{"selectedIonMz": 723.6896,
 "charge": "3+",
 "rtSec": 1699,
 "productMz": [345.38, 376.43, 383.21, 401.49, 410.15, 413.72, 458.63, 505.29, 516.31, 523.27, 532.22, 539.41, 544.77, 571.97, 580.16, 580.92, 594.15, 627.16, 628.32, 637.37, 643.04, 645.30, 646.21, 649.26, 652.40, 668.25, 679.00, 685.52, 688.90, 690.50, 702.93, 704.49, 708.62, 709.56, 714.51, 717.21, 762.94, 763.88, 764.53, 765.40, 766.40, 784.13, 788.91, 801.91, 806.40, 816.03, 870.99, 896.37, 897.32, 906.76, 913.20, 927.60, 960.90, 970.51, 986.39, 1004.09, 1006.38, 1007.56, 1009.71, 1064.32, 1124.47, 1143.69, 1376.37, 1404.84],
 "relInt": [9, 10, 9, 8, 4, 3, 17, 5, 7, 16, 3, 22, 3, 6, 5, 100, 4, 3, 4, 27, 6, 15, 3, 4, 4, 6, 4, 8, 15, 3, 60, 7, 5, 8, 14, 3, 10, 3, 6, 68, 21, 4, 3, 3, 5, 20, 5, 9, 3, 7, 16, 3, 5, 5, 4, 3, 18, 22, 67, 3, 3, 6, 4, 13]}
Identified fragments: y1 +K(+229.16) = 376.43 | y2 +Y = 539.41 | y4 +PE = 765.40 | y4++ = 383.21 | y5 +M = 896.37 | y6 +L = 1009.71 | y10++ = 762.94 | y13++ +GQD = 913.20 | b1 +(+229.16)-D = 345.38 | b4 +GQD = 645.30 | b5++ +R = 401.49 | b6++ +D = 458.63 | b7++ +E = 523.27 | b8++ +D = 580.92 | b9++ +L = 637.37 | b10 +M = 1404.84 | b10++ = 702.93 | b12++ +PE = 816.03 | b4 iso1 = 646.21 | y4 iso1 = 766.40 | y5 iso1 = 897.32
Best candidate: (+229.16)-DGQDRDEDLMPEYK(+229.16)
Posterior probability: 99%
Also possible: none found
Elemental formula: C86[13C]8H147N21[15N]2O33S
Error: +0.4 ppm
Intensity explained: 68%
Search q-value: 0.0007
Protein: Erythroid membrane-associated protein (Ermap, Q9JLN5)
Protein positions: 79-92
Protein's organism: Mus musculus

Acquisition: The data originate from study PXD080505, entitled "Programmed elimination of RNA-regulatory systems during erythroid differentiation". Organisms in this study: Homo sapiens and Mus musculus. Sorted reticulocytes lysed in urea, reduced/alkylated, chloroform-methanol precipitated, Trypsin/LysC digested, TMT labeled, pooled, basic pH reversed-phase fractionated (12 fractions), nanoLC on Accucore C18, Orbitrap Lumos/Ascend with FAIMS in SPS-MS3 mode. Recorded for this sample: material: sorted blood reticulocytes; method: TMT multiplexed, SPS-MS3 with FAIMS; fraction: BPRP fraction 04. The proteins had been digested by trypsin. The method of fragmentation was CID. Expect fragment mass errors of up to 0.5 m/z.